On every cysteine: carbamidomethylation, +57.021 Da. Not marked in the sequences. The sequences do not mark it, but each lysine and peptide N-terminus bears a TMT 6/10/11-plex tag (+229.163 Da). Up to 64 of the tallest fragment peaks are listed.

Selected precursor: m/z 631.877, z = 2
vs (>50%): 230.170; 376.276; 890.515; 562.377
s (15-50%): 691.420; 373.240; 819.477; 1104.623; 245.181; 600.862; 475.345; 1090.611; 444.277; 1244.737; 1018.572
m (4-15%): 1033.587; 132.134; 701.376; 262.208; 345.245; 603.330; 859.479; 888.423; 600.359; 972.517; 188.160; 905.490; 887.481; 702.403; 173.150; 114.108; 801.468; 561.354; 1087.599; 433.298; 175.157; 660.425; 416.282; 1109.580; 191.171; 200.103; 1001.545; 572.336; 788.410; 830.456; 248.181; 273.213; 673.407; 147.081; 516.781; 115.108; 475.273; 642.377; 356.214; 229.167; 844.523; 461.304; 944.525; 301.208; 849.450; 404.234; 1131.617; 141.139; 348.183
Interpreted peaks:
230.170  tag ion
376.276  y1
603.330  b4
859.479  a7
887.481  b7
702.403  b5
561.354  y3
433.298  y2
660.425  y4
830.456  b6
475.273  b3
404.234  b2
Peptide matches:
  SSAQVQGK: 0.99
Calculated monoisotopic mass: 1261.7396 Da | Share of listed intensity explained: 27% | Backbone bonds with an ion: 6 of 7 | Neutral mass: 1261.739 Da | Stretches of unproven order: S1-S2

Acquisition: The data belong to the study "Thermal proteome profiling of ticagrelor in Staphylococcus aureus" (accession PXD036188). The analysed material came from Staphylococcus aureus. Sample conditions: tmt mix: ticagrelor doses and temperatures (2D thermal proteome profiling). The proteins had been digested by trypsin. Recorded on Q Exactive.